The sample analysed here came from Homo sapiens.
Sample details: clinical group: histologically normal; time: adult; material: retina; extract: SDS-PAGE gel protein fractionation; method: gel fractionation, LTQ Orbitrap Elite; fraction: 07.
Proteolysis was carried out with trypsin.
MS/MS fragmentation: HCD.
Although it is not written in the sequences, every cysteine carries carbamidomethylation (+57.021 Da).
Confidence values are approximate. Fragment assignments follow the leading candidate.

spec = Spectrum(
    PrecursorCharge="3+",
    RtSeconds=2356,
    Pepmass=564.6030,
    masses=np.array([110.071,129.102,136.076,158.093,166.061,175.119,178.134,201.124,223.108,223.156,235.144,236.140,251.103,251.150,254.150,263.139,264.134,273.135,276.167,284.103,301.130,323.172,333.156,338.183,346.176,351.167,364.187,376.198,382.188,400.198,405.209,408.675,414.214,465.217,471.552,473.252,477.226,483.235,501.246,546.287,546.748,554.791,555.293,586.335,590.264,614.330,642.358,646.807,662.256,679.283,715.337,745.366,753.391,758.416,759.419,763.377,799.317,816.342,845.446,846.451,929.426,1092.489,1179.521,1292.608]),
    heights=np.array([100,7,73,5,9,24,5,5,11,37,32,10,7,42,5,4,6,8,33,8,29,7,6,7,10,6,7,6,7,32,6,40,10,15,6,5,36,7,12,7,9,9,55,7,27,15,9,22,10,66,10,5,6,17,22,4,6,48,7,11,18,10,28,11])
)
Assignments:
175.119 y1 +R
276.167 y2 +T
405.209 y3 +E
679.283 y5 +NC
816.342 y6 +H
408.675 y6^2+
929.426 y7 +L
465.217 y7^2+
1092.489 y8 +Y
546.748 y8^2+
1179.521 y9 +S
590.264 y9^2+
1292.608 y10 +L
646.807 y10^2+
715.337 y11^2+ +H
477.226 y11^3+
263.139 b2 +VY
400.198 b3 +H
763.377 b6 +LSY
158.093 y1-NH3
662.256 y5-NH3
799.317 y6-NH3
745.366 b6-H2O
235.144 a2
201.124 internal-LS
223.108 internal-SY-CO
223.156 internal-HL-CO
251.103 internal-SY
251.150 internal-HL
273.135 internal-YH-CO
301.130 internal-YH
338.183 internal-HLS
346.176 internal-LSY-H2O
364.187 internal-LSY
414.214 internal-YHL
501.246 internal-YHLS
110.071 H immonium
136.076 Y immonium
Best candidate: VYHLSYLHNCETR
Chance of being right: 0.99
Mods: only the fixed ones; Formula: C74H110N22O22S; Theoretical neutral mass: 1690.7886 Da; Matched intensity: 76%; Protein match: Rod cGMP-specific 3',5'-cyclic phosphodiesterase subunit alpha (PDE6A, P16499); Residues: 224-236; Organism: Homo sapiens; Observed mass: 1690.787 Da; Stretches of unproven order: V1-Y2, N9-C10